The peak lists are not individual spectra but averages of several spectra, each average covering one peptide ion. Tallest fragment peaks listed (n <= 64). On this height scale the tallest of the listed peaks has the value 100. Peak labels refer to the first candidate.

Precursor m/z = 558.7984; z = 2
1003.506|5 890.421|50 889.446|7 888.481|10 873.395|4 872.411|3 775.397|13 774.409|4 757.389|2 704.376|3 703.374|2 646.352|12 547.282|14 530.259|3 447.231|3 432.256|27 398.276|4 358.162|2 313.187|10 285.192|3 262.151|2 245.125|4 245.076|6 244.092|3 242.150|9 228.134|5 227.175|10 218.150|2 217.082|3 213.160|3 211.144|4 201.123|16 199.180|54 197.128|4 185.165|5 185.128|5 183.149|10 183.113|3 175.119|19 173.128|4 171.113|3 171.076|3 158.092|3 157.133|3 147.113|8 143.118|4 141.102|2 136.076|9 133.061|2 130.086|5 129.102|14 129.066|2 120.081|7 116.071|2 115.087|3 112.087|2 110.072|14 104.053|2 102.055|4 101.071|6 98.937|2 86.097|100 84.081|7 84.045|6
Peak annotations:
- 175.12: y1 +R
- 262.15: y2 +S
- 432.26: y4 +GI
- 547.28: y5 +N(deam)
- 646.35: y6 +V
- 775.40: y7 +E
- 890.42: y8 +N(deam)
- 1003.51: y9 +I
- 227.18: b2 +II
- 158.09: y1-NH3
- 245.13: y2-NH3
- 530.26: y5-NH3
- 757.39: y7-H2O
- 872.41: y8-H2O
- 873.40: y8-NH3
- 199.18: a2
- 143.12: internal GI-CO
- 171.11: internal GI
- 173.13: internal IS-CO
- 183.11: internal IS-H2O
- 201.12: internal IS
- 217.08: internal N(deam)E-CO
- 245.08: internal N(deam)E
- 358.16: internal IN(deam)E
- 84.05: imm. E-H2O
- 86.10: imm. L/I
- 102.06: imm. E
- 112.09: imm. R-NH3
Rank 1: IIN(deam)EVN(deam)GISR - 99%
PTMs: deamidation on N3 and deamidation on N6
Source protein: GMP synthase [glutamine-hydrolyzing] (guaA, P04079)
Location: 500-509

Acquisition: The sample comes from Escherichia coli. Acquired with HCD fragmentation.